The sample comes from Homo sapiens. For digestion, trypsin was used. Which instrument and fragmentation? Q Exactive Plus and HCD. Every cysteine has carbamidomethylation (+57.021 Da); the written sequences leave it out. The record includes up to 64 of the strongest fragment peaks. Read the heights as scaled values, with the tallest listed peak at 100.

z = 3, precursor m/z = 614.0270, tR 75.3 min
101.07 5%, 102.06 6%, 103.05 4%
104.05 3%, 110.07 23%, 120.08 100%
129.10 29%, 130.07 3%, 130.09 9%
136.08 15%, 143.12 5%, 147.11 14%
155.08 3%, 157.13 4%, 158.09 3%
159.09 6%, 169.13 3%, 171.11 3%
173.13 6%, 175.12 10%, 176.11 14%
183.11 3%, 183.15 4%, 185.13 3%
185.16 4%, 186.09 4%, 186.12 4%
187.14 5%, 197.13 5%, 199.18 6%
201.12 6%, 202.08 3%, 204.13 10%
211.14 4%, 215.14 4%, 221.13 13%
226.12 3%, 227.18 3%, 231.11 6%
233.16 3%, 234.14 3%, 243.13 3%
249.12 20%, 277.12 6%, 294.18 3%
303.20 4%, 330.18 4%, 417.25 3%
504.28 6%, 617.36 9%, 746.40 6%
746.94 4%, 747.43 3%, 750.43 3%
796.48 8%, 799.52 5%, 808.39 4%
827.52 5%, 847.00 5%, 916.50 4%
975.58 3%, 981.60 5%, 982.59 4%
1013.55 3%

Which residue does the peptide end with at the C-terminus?
K, lysine.

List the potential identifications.
FTVIRPLPGLELSNVGK [0.99]

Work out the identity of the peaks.
120.08  imm. F
129.10  y1-18
249.12  b2
147.11  y1
221.13  a2
204.13  y2
617.36  y6
130.09  y1-17
796.48  y15^2
231.11  b2-18
102.06  imm. E
173.13  int TV-28
201.12  int TV
504.28  y5
746.40  y7
143.12  int GL-28
827.52  b7
847.00  y16^2
799.52  a7
215.14  int LE-28
183.15  int PL-28
746.94  y14^2
303.20  y3
330.18  b3-18
186.12  y2-18
916.50  y9
211.14  int PL
202.08  int SN
155.08  int PG
171.11  int GL
183.11  int TV-18
243.13  int LE
417.25  y4

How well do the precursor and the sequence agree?
The m/z calculates to 614.0279, so the error is -1.4 ppm.

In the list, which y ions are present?
y1, y2, y3, y4, y5, y6, y7, y9, y14, y15 and y16.

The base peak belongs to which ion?
The ion at m/z 120.08 is imm. F, corresponding to the immonium ion of phenylalanine.